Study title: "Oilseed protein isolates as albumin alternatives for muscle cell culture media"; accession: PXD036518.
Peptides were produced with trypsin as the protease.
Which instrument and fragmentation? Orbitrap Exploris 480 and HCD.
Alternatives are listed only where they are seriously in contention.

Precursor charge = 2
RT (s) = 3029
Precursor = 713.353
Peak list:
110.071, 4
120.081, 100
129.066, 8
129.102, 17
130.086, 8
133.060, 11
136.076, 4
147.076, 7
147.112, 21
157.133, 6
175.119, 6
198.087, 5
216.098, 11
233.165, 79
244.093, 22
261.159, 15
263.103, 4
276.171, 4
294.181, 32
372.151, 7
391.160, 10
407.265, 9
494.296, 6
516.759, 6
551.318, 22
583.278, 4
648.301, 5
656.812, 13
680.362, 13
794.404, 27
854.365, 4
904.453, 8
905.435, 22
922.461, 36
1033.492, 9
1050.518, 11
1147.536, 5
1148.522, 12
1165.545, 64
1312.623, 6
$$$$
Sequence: LFN(deam)QQNEGSIFK, 98%
PTMs: deamidation on N3
Chemical formula: C64H96N16O21
Calculated mass: 1424.6936 Da
Explained intensity: 92%
Cleavages seen: 11 of 11
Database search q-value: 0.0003
Neutral mass: 1424.691 Da
Peak annotations:
F immonium	120.081
a2+	233.165
y10+	1165.545
y8+	922.461
y2+	294.181
y7+	794.404
y5+	551.318
N(deam)Q internal	244.093
y8-NH3+	905.435
y1+	147.112
y1-H2O+	129.102
b2+	261.159
y6+	680.362
y11++	656.812
y10-NH3+	1148.522
y9+	1050.518
N(deam)Q-CO internal	216.098
FN(deam)Q internal	391.160
y9-NH3+	1033.492
y3+	407.265
y1-NH3+	130.086
y8-H2O+	904.453
N(deam)QQ internal	372.151
y11+	1312.623
y4+	494.296
y9-H2O++	516.759
y11-NH3++	648.301
y10-H2O+	1147.536
y10++	583.278
FN(deam) internal	263.103
y2-H2O+	276.171